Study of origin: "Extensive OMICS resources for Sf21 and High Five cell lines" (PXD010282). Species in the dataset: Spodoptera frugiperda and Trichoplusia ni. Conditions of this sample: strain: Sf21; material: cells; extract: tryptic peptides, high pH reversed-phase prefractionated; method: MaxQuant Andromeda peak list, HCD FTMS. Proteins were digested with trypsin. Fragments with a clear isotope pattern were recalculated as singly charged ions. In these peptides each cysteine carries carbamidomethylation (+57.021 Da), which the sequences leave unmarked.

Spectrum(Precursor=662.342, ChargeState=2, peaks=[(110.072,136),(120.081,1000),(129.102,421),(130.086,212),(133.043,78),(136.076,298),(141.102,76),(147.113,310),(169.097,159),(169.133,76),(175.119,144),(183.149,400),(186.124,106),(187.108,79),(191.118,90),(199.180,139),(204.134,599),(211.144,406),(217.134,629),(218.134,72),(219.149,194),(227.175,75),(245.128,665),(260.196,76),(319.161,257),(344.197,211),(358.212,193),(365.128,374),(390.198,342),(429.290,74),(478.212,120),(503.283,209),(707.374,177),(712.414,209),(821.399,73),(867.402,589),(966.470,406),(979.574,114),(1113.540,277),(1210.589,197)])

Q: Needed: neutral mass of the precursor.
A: 1322.669 Da, which is the difference m/z − 1.00728 multiplied by 2.

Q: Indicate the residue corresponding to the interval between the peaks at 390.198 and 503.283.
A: A residue mass of 113.084, that of leucine or isoleucine (L/I), matches the observed gap of 113.085.

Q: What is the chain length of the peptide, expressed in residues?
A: 12 residues.

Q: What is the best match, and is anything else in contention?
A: LPFVCGFIADGK
Confidence in the match: almost certain

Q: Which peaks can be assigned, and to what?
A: 120.081 [Imm-F]; 245.128 [internal PF]; 217.134 [internal PF-CO]; 204.134 [y2]; 867.402 [y8]; 129.102 [y1-H2O]; 211.144 [b2]; 966.470 [y9]; 183.149 [a2]; 365.128 [internal CGF]; 390.198 [y4]; 147.113 [y1]; 1113.540 [y10]; 319.161 [y3]; 130.086 [y1-NH3]; 344.197 [internal PFV]; 503.283 [y5]; 1210.589 [y11]; 358.212 [b3]; 707.374 [y7]; 478.212 [internal CGFI]; 186.124 [y2-H2O]; 187.108 [y2-NH3]; 133.043 [Imm-C(cam)]; 821.399 [b7]

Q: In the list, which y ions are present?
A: y1, y2, y3, y4, y5, y7, y8, y9, y10 and y11.

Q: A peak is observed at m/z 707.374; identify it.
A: m/z 707.374 is due to y7, that is, the last 7 residues (GFIADGK), charge 1+.

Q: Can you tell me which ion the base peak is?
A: Identity of m/z 120.081: Imm-F - the immonium ion of phenylalanine.

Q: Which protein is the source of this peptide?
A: Probable glutamine--tRNA ligase (LOC118263584, A0A9R0F5V4, Spodoptera frugiperda), residues 68 to 79 (shared; other genes: 1).